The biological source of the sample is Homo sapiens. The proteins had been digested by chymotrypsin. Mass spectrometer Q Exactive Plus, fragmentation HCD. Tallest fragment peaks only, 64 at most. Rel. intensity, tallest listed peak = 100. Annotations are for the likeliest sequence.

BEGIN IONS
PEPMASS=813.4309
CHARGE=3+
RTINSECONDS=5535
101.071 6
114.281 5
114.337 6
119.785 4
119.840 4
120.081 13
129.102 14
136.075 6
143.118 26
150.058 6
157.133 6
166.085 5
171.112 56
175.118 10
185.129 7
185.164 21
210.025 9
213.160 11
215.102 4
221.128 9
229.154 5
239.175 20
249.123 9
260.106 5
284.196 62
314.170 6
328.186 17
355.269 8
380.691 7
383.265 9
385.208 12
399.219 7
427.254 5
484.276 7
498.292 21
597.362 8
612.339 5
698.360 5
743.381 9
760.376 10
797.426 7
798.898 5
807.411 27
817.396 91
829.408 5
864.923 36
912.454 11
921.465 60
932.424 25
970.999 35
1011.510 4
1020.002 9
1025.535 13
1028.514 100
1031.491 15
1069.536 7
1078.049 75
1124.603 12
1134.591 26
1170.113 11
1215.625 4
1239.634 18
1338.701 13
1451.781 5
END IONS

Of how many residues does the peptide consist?
22 residues long.

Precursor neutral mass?
Computed: 2437.271 Da. Method: (m/z − 1.00728) × 3.

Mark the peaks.
imm. Q 101.07; a2+ 143.12; internal-AI-CO 157.13; b2+ 171.11; y1+ 175.12; internal-AI 185.13; internal-IV-CO 185.16; internal-IV 213.16; internal-VD 215.10; b3+ 284.20; internal-VDV 314.17; internal-IVD 328.19; a4+ 355.27; y6++ 380.69; b4+ 383.27; internal-LVDG 385.21; internal-IVDV 427.25; b5+ 498.29; b6+ 597.36; b11++ 612.34; y13++ 743.38; y6+ 760.38; y14-NH3++ 798.90; y14++ 807.41; y7+ 817.40; y15++ 864.92; y16-H2O++ 912.45; y16++ 921.47; y8+ 932.42; y17++ 971.00; y18-NH3++ 1020.00; y18++ 1028.51; y9+ 1031.49; y19-NH3++ 1069.54; y19++ 1078.05; y20++ 1134.59; y21++ 1170.11

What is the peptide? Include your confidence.
VAIVDVIDQNRALVDGPC[+57.0215]TQVR
Confidence in the match: near certain, 99%
Runners-up: none close

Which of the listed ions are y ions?
y1, y6, y7, y8, y9, y13, y14, y15, y16, y17, y18, y19, y20 and y21.